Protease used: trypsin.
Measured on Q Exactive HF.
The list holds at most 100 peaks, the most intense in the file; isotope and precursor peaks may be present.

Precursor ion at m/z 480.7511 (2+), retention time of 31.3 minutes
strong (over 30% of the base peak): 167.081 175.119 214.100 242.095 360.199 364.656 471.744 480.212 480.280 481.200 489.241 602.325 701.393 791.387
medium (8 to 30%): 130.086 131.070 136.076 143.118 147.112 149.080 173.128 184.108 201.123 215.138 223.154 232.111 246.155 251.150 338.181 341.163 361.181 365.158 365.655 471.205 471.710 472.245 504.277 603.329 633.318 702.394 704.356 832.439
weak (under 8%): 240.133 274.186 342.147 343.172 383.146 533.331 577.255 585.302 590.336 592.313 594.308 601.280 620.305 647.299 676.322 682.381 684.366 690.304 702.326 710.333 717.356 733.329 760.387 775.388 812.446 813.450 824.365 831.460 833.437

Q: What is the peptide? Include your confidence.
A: QMVIENAR
Conf.: confident
Alternatives: none in contention

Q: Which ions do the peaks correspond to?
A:
175.119 → y_1
246.155 → y_2
360.199 → y_3
489.241 → y_4
602.325 → y_5
701.393 → y_6
832.439 → y_7
343.172 → y_3-NH3
585.302 → y_5-NH3
684.366 → y_6-NH3
242.095 → b_2-H2O
341.163 → b_3-H2O
342.147 → b_3-NH3
232.111 → a_2
471.744 → p-H2O++
472.245 → p-H2O++ M+1
603.329 → y_5 M+1
702.394 → y_6 M+1
833.437 → y_7 M+1
Probably mixed in: GLSAEEVTR, 2+, precursor 481.25. Ions: y_4 504.277, y_5 633.318, y_6 704.356, y_7 791.387